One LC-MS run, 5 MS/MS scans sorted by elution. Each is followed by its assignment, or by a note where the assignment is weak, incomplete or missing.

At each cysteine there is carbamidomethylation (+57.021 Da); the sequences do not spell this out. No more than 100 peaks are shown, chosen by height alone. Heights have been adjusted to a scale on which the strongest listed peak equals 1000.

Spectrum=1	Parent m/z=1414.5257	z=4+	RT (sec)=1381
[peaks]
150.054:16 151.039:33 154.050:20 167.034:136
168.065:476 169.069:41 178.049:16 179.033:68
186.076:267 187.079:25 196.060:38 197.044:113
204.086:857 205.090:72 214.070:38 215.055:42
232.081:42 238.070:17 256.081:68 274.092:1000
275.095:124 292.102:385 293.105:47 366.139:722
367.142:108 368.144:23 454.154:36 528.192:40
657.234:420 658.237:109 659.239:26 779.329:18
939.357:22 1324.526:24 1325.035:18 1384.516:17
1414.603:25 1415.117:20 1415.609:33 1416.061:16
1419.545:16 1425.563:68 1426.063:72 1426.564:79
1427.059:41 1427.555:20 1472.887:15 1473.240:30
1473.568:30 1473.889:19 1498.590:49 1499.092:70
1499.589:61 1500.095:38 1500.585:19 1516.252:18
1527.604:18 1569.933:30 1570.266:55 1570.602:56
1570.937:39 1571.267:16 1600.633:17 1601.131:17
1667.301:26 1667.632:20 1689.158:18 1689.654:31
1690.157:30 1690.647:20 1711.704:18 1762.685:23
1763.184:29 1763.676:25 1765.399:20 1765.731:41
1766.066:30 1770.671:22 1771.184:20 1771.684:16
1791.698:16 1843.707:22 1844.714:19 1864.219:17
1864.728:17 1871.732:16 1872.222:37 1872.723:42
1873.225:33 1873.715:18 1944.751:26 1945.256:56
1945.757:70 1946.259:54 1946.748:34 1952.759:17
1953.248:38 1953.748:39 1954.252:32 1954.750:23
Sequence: KEN[+3007.0580]SSEICSNNGECVCGQCVCR with an M+1 precursor, 90%
Elemental formula: C213H349N43O124S5; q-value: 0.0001; Measured neutral mass: 5654.074 Da (M+1 peak)
Interpreted peaks: 168.065 oxonium HexNAc-2H2O; 169.069 oxonium HexNAc-2H2O isotope; 186.076 oxonium HexNAc-H2O; 187.079 oxonium HexNAc-H2O isotope; 204.086 oxonium HexNAc; 205.090 oxonium HexNAc isotope; 274.092 oxonium NeuAc-H2O; 275.095 oxonium NeuAc-H2O isotope; 292.102 oxonium NeuAc; 293.105 oxonium NeuAc isotope; 366.139 oxonium HexHexNAc; 367.142 oxonium HexHexNAc isotope; 368.144 oxonium HexHexNAc 2nd isotope; 528.192 oxonium Hex2HexNAc; 657.234 oxonium HexHexNAcNeuAc; 658.237 oxonium HexHexNAcNeuAc isotope; 659.239 oxonium HexHexNAcNeuAc 2nd isotope; 779.329 y(6); 939.357 y(7); 1384.516 y(11); 1425.563 Y1++; 1426.063 Y1++ isotope; 1426.564 Y1++ 2nd isotope; 1427.059 Y1++ 3rd isotope; 1689.158 Y4++; 1689.654 Y4++ isotope; 1690.157 Y4++ 2nd isotope; 1690.647 Y4++ 3rd isotope

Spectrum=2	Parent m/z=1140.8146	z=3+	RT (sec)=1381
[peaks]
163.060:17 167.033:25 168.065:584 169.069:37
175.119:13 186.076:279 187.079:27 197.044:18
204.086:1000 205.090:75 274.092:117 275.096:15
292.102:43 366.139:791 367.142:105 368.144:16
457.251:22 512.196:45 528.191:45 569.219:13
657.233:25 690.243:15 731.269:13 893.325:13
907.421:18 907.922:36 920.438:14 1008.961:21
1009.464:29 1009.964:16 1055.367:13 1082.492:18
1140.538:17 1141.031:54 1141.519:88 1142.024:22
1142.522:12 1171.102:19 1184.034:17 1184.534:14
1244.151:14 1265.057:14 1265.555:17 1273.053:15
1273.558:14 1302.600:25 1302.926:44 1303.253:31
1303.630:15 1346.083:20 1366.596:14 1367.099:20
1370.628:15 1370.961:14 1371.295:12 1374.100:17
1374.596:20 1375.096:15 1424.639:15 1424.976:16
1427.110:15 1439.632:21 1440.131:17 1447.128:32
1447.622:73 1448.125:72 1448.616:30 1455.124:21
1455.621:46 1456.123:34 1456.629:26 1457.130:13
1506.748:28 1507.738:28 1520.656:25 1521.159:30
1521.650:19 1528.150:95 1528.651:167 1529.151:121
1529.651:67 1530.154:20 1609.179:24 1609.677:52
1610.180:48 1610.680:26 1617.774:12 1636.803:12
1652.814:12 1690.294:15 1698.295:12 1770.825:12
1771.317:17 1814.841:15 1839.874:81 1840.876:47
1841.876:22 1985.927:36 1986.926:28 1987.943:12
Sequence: none found
Measured neutral mass: 3419.422 Da

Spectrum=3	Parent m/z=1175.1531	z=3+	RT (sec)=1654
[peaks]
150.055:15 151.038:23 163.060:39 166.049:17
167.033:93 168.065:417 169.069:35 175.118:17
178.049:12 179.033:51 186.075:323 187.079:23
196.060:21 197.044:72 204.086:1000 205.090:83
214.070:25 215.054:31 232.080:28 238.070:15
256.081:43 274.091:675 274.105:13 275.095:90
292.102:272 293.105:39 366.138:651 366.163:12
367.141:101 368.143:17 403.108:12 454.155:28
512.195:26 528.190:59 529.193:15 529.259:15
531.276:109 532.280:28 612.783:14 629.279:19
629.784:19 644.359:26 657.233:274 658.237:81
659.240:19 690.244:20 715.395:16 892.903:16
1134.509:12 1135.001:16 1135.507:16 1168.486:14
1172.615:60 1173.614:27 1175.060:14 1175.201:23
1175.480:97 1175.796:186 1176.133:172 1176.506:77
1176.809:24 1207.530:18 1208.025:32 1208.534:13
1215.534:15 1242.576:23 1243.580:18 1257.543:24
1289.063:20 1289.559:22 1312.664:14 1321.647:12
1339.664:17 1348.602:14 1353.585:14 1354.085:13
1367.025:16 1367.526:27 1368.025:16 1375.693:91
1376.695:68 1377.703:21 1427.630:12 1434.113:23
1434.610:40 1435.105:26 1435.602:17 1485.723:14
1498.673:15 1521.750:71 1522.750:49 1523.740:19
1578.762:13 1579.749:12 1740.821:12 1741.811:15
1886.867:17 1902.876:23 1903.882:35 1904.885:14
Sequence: N[+2350.8304]ETLALPAESK, 90%
Elemental formula: C140H231N19O84; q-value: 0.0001; Measured neutral mass: 3522.437 Da
Interpreted peaks: 168.065 oxonium HexNAc-2H2O; 169.069 oxonium HexNAc-2H2O isotope; 186.075 oxonium HexNAc-H2O; 187.079 oxonium HexNAc-H2O isotope; 204.086 oxonium HexNAc; 205.090 oxonium HexNAc isotope; 274.091 oxonium NeuAc-H2O; 275.095 oxonium NeuAc-H2O isotope; 292.102 oxonium NeuAc; 293.105 oxonium NeuAc isotope; 366.138 oxonium HexHexNAc; 367.141 oxonium HexHexNAc isotope; 368.143 oxonium HexHexNAc 2nd isotope; 512.195 oxonium HexHexNAcFuc; 528.190 oxonium Hex2HexNAc; 529.193 oxonium Hex2HexNAc isotope; 529.259 b(5); 531.276 y(5); 532.280 y(5) isotope; 644.359 y(6); 657.233 oxonium HexHexNAcNeuAc; 658.237 oxonium HexHexNAcNeuAc isotope; 659.240 oxonium HexHexNAcNeuAc 2nd isotope; 715.395 y(7); 1172.615 Y0; 1173.614 Y0 isotope; 1375.693 Y1; 1376.695 Y1 isotope; 1377.703 Y1 2nd isotope; 1521.750 Y1+Fuc; 1522.750 Y1+Fuc isotope; 1578.762 Y2; 1740.821 Y3; 1741.811 Y3 isotope; 1902.876 Y4; 1903.882 Y4 isotope; 1904.885 Y4 2nd isotope

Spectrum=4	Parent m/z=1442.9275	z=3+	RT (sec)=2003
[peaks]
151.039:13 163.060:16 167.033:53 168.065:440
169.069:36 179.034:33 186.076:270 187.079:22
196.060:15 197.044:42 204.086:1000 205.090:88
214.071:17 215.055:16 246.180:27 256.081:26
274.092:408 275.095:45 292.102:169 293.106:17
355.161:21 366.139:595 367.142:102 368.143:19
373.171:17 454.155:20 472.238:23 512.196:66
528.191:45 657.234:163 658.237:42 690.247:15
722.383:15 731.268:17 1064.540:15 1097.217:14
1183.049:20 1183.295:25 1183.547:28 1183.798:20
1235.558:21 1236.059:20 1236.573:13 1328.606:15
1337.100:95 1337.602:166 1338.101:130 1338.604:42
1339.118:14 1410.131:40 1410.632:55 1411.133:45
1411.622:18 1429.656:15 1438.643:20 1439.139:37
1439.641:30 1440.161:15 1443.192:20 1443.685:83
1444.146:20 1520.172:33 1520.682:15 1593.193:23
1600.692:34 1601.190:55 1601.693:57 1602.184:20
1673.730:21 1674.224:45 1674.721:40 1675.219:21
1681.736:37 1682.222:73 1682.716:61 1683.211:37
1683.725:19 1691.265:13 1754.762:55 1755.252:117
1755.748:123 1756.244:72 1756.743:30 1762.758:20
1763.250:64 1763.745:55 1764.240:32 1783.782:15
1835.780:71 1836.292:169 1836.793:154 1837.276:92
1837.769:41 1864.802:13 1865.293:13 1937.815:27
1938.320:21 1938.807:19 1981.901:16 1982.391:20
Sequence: DGSIVIHNLDYSDN[+1856.6556]GTFTCDVK, 90%
Elemental formula: C176H276N32O91S; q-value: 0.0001; Measured neutral mass: 4325.761 Da
Interpreted peaks: 168.065 oxonium HexNAc-2H2O; 169.069 oxonium HexNAc-2H2O isotope; 186.076 oxonium HexNAc-H2O; 187.079 oxonium HexNAc-H2O isotope; 204.086 oxonium HexNAc; 205.090 oxonium HexNAc isotope; 246.180 y(2); 274.092 oxonium NeuAc-H2O; 275.095 oxonium NeuAc-H2O isotope; 292.102 oxonium NeuAc; 293.106 oxonium NeuAc isotope; 355.161 b(4)-H2O; 366.139 oxonium HexHexNAc; 367.142 oxonium HexHexNAc isotope; 368.143 oxonium HexHexNAc 2nd isotope; 373.171 b(4); 472.238 b(5); 512.196 oxonium HexHexNAcFuc; 528.191 oxonium Hex2HexNAc; 657.234 oxonium HexHexNAcNeuAc; 658.237 oxonium HexHexNAcNeuAc isotope; 722.383 b(7); 1064.540 b(10); 1235.558 Y0++; 1236.059 Y0++ isotope; 1337.100 Y1++; 1337.602 Y1++ isotope; 1338.101 Y1++ 2nd isotope; 1338.604 Y1++ 3rd isotope; 1410.131 Y1+Fuc++; 1410.632 Y1+Fuc++ isotope; 1411.133 Y1+Fuc++ 2nd isotope; 1411.622 Y1+Fuc++ 3rd isotope; 1429.656 b(13); 1438.643 Y2++; 1439.139 Y2++ isotope; 1439.641 Y2++ 2nd isotope; 1681.736 Y5++

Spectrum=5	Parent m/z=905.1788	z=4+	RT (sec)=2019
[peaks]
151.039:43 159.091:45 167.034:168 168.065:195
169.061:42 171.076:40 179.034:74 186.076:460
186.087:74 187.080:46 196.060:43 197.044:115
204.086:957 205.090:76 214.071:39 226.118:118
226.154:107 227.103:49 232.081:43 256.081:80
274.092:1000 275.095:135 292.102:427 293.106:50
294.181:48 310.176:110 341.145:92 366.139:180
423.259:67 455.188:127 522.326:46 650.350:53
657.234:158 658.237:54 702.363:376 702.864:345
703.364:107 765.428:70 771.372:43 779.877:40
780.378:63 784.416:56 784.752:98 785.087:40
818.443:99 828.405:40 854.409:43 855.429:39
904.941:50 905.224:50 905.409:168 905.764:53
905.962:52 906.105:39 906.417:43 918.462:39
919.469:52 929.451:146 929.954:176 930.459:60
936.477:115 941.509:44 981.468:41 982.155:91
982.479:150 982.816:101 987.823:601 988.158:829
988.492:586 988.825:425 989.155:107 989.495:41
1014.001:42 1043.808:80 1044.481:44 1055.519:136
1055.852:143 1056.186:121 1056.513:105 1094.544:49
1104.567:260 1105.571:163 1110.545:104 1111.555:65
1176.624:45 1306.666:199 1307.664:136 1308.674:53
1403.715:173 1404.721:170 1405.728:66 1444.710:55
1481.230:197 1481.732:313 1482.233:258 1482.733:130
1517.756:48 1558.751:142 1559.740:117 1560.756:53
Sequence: GQTPKPEPTPAPQDNPPVTEDGWVIYK plus O-linked sugar of composition HexNAc1Hex1NeuAc1 (+656.228 Da), site not determined, 90%
Measured neutral mass: 3616.686 Da
Interpreted peaks: 159.091 immonium W; 168.065 oxonium HexNAc-2H2O; 169.061 b(2)-NH3; 186.076 oxonium HexNAc-H2O; 186.087 b(2); 187.080 oxonium HexNAc-H2O isotope; 204.086 oxonium HexNAc; 205.090 oxonium HexNAc isotope; 226.118 internal PQ; 226.154 internal PK; 227.103 internal PE; 274.092 oxonium NeuAc-H2O; 275.095 oxonium NeuAc-H2O isotope; 292.102 oxonium NeuAc; 293.106 oxonium NeuAc isotope; 294.181 internal PPV; 310.176 y(2); 341.145 internal PQD; 366.139 oxonium HexHexNAc; 423.259 y(3); 455.188 internal PQDN; 522.326 y(4); 650.350 internal PKPEPT; 657.234 oxonium HexHexNAcNeuAc; 658.237 oxonium HexHexNAcNeuAc isotope; 702.363 y(12)++; 702.864 y(12)++ isotope; 703.364 y(12)++ 2nd isotope; 765.428 y(6); 771.372 b(15)-NH3++; 779.877 b(15)++; 780.378 b(15)++ isotope; 828.405 b(16)++; 918.462 b(9)-H2O; 929.451 y(16)++; 929.954 y(16)++ isotope; 930.459 y(16)++ 2nd isotope; 936.477 b(9); 987.823 Y0+++; 988.158 Y0+++ isotope; 988.492 Y0+++ 2nd isotope; 988.825 Y0+++ 3rd isotope; 1055.519 y(19)-NH3++; 1104.567 b(11); 1105.571 b(11) isotope; 1110.545 y(9); 1111.555 y(9) isotope; 1306.666 y(11); 1307.664 y(11) isotope; 1308.674 y(11) 2nd isotope; 1403.715 y(12); 1404.721 y(12) isotope; 1405.728 y(12) 2nd isotope; 1444.710 b(14); 1481.230 Y0++; 1481.732 Y0++ isotope; 1482.233 Y0++ 2nd isotope; 1482.733 Y0++ 3rd isotope; 1517.756 y(13); 1558.751 b(15)

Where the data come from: Tissue samples come in paired C and N pieces from nine donors (G2–G10), possibly cancer and adjacent normal tissue. Plasma and RB samples were processed in triplicate with additional pretreatment variants (SMSC, RPR). Digest: trypsin. The fragments were produced by HCD.